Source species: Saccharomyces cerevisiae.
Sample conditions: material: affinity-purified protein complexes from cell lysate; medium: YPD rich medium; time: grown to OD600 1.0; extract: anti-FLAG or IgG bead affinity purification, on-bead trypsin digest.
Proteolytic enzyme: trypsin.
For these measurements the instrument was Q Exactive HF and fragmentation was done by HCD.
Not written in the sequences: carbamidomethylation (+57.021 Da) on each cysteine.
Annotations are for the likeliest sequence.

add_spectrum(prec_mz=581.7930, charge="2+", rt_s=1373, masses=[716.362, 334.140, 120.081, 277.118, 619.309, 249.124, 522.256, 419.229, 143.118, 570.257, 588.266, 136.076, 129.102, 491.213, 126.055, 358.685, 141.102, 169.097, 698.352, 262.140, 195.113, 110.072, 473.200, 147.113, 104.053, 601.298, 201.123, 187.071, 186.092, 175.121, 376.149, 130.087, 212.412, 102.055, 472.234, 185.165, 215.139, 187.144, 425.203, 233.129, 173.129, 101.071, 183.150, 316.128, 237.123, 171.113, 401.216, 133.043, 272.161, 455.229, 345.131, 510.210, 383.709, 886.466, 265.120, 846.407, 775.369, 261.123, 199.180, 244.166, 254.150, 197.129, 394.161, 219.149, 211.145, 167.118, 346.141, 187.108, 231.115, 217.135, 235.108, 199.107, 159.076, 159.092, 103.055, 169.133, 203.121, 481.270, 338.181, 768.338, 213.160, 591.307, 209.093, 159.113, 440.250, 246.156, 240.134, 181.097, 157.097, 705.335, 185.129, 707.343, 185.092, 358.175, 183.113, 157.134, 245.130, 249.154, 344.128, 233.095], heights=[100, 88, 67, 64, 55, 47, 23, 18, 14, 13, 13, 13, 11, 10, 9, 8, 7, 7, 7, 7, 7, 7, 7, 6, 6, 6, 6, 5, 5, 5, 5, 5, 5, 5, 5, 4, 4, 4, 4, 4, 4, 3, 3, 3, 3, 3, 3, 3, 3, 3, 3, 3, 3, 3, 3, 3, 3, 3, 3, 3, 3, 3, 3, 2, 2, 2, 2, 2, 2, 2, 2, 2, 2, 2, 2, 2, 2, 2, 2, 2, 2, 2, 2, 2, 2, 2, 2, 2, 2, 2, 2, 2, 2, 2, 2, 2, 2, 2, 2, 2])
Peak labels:
147.113 y1 +K
262.140 y2 +D
425.203 y3 +Y
522.256 y4 +P
619.309 y5 +P
716.362 y6 +P
358.685 y6++
886.466 y8 +GI
277.118 b2 +FE
334.140 b3 +G
129.102 y1-H2O
130.087 y1-NH3
601.298 y5-H2O
698.352 y6-H2O
316.128 b3-H2O
249.124 a2
143.118 int(GI-CO)
159.076 int(EG-CO)
167.118 int(PP-CO)
171.113 int(GI)
183.150 int(IP-CO)
187.071 int(EG)
195.113 int(PP)
211.145 int(IP)
233.129 int(PY-CO)
261.123 int(PY)
358.175 int(PPY)
376.149 int(PYD)
455.229 int(PPPY)
473.200 int(PPYD)
570.257 int(PPPYD)
102.055 imm. E
120.081 imm. F
136.076 imm. Y
Sequence: FEGIPPPYDK
Posterior probability: 0.99
Mods: none | Elemental formula: C56H79N11O16 | Theoretical neutral mass: 1161.5706 Da | Backbone bonds with an ion: 8 of 9 | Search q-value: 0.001 | Precursor neutral mass: 1161.571 Da | Specificity: one end was not made by the enzyme | Stretches of unproven order: F1-E2